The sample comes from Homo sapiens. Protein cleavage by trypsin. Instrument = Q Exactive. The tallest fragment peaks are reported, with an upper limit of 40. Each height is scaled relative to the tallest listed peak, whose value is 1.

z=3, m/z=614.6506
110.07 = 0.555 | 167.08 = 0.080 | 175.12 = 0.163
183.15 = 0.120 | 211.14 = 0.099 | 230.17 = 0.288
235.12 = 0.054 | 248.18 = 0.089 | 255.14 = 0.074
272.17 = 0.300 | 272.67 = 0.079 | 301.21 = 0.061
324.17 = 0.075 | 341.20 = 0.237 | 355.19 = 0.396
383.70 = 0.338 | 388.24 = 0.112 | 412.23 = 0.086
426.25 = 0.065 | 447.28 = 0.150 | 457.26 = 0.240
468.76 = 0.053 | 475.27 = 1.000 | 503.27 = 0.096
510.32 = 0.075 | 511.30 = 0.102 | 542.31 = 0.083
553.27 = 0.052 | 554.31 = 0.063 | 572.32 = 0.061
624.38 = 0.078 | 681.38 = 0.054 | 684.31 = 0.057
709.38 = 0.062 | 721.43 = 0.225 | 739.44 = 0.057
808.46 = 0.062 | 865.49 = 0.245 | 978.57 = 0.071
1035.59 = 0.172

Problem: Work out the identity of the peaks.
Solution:
175.12: y1
272.17: y2
301.21: b1
388.24: b2
475.27: b3
572.32: b4
709.38: b5
355.19: b5^2
383.70: b6^2
468.76: b8^2
255.14: y2-NH3
341.20: y3-H3PO4
412.23: y4-H3PO4
511.30: y5-H3PO4
624.38: y6-H3PO4
721.43: y7-H3PO4
808.46: y8-H3PO4
865.49: y9-H3PO4
978.57: y10-H3PO4
1035.59: y11-H3PO4
457.26: b3-H2O
554.31: b4-H2O
503.27: b9-H2O^2
447.28: a3
681.38: a5
183.15: internal-PL-CO
211.14: internal-PL
235.12: internal-PH
110.07: H immonium
230.17: whole tag

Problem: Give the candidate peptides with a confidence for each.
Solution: (+229.16)-ASSPHGLGSPLVAS(+79.97)PR (prob. 90%)